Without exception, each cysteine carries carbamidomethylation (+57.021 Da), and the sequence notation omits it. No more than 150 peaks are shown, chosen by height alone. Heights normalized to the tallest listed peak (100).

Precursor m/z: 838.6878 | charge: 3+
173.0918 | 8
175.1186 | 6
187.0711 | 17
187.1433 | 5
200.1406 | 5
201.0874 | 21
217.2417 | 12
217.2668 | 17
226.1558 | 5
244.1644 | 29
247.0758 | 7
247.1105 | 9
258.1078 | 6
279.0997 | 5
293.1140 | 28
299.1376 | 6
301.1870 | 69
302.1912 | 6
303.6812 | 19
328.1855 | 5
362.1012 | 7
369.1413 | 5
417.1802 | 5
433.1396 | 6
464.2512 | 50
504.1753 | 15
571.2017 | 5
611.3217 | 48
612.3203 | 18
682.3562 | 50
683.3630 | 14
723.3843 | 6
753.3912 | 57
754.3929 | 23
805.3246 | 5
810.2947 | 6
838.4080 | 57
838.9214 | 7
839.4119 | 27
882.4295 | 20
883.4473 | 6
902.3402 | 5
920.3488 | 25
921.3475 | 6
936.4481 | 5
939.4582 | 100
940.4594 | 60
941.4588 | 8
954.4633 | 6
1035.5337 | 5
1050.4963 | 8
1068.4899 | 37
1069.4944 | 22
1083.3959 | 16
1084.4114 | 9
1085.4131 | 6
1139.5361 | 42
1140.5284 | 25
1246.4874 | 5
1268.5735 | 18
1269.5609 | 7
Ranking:
1. AAMDDMGLDYYEAEGEAAFYGPK 99%
Mods: none
Formula: C111H156N24O39S2
Theoretical neutral mass: 2513.0403 Da
Mass error: +0.5 ppm
Share of listed intensity explained: 77%
Cleavages seen: 15 of 22
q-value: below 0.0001
Source protein: Threonine--tRNA ligase (thrS, Q8DT12)
Species: Streptococcus mutans
Neutral mass: 2513.042 Da
Order not fixed by the main ion series: A1-D5, M6-L8, P22-K23
Peaks accounted for: [(173.0918, "internal EA-CO"), (187.0711, "internal EG"), (201.0874, "internal EA"), (226.1558, "y2-H2O"), (244.1644, "y2"), (247.0758, "internal MD"), (258.1078, "internal AEG"), (279.0997, "internal DY"), (293.1140, "internal YE"), (301.1870, "y3"), (302.1912, "y3 isotope"), (362.1012, "internal MDD"), (417.1802, "internal DMGL"), (433.1396, "internal AMDD"), (464.2512, "y4"), (504.1753, "b5"), (571.2017, "internal DYYE"), (611.3217, "y5"), (612.3203, "y5 isotope"), (682.3562, "y6"), (683.3630, "y6 isotope"), (753.3912, "y7"), (754.3929, "y7 isotope"), (805.3246, "b8"), (882.4295, "y8"), (902.3402, "b9-H2O"), (920.3488, "b9"), (921.3475, "b9 isotope"), (939.4582, "y9"), (940.4594, "y9 isotope"), (941.4588, "y9 2nd isotope"), (1050.4963, "y10-H2O"), (1068.4899, "y10"), (1069.4944, "y10 isotope"), (1083.3959, "b10"), (1139.5361, "y11"), (1246.4874, "b11"), (1268.5735, "y12")]

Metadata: The sample was obtained from Streptococcus mutans serotype C. Sample conditions: material: cytoplasmic membrane; medium: Terleckyj defined medium; genotype: wild type. Enzyme used for proteolysis: trypsin. Mass spectrometer used: Q Exactive HF.